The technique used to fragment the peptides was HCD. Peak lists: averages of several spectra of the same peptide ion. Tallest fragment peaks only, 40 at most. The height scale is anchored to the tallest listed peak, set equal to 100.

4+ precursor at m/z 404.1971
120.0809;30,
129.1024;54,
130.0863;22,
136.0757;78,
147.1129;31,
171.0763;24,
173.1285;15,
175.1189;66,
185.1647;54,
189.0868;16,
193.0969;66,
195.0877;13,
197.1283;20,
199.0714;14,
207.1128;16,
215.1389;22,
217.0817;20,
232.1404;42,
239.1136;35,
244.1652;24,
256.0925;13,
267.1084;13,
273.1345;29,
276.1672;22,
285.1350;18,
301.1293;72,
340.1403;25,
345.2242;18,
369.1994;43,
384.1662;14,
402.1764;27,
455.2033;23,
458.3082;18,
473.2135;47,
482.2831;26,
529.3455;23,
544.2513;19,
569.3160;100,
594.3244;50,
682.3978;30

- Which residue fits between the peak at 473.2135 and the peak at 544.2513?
  The peaks are 71.0378 apart, matching alanine (A) with residue mass 71.0371.

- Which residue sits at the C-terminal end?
  Arginine, i.e. R.

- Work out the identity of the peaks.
  136.0757 immonium Y | 175.1189 y(1) | 189.0868 internal SE-CO | 195.0877 internal HG | 199.0714 internal SE-H2O | 217.0817 internal SE | 232.1404 y(2) | 273.1345 a(2) | 301.1293 b(2) | 369.1994 y(3) | 384.1662 b(3)-H2O | 402.1764 b(3) | 455.2033 b(4)-H2O | 473.2135 b(4) | 482.2831 y(4) | 544.2513 b(5) | 569.3160 y(5) | 682.3978 y(6)

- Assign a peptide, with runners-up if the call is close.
  HYTAADGSEISLHGR 99%

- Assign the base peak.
  mz=569.3160; ion=y(5); description=the last 5 residues (SLHGR), charge 1+

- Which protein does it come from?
  Malate synthase G (glcB, P37330), residues 318 to 332.

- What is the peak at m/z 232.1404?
  The ion observed at m/z 232.1404 is y(2). It represents the last 2 residues (GR), charge 1+.

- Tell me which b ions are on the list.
  b2, b3, b4 and b5.